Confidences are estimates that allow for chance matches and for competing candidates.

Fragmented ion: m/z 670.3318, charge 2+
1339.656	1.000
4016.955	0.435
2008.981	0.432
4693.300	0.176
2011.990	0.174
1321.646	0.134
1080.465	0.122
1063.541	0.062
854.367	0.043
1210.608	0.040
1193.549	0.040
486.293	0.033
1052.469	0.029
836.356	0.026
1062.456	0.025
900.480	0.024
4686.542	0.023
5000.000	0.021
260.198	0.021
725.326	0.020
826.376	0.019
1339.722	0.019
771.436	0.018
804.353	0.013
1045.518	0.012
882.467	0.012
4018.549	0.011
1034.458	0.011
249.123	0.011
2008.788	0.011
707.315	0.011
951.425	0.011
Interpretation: EFYEREPELK (firm, 99%)
Formula: C61H90N14O20
Calculated monoisotopic mass: 1338.6456 Da
Share of listed intensity explained: 52%
Measured neutral mass: 1338.649 Da
Residues whose order the peaks leave open: none
Assigned peaks:
1339.656	1.000 parent
4016.955	0.435 ?
2008.981	0.432 ?
4693.300	0.176 ?
2011.990	0.174 ?
1321.646	0.134 ?
1080.465	0.122 b8
1063.541	0.062 y8
854.367	0.043 b6
1210.608	0.040 y9
1193.549	0.040 b9
486.293	0.033 y4
1052.469	0.029 a8
836.356	0.026 b6-18
1062.456	0.025 b8-18
900.480	0.024 y7
4686.542	0.023 ?
5000.000	0.021 ?
260.198	0.021 y2
725.326	0.020 b5
826.376	0.019 a6
1339.722	0.019 ?
771.436	0.018 y6
804.353	0.013 ?
1045.518	0.012 ?
882.467	0.012 y7-18
4018.549	0.011 ?
1034.458	0.011 ?
249.123	0.011 a2
2008.788	0.011 ?
707.315	0.011 b5-18
951.425	0.011 b7

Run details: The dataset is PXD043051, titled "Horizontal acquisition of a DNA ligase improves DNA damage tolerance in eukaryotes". The specimen is from Adineta vaga. Experimental condition: material: whole animal soluble protein extract. The peptides come from proteins digested with trypsin. Spectra were acquired on timsTOF Pro.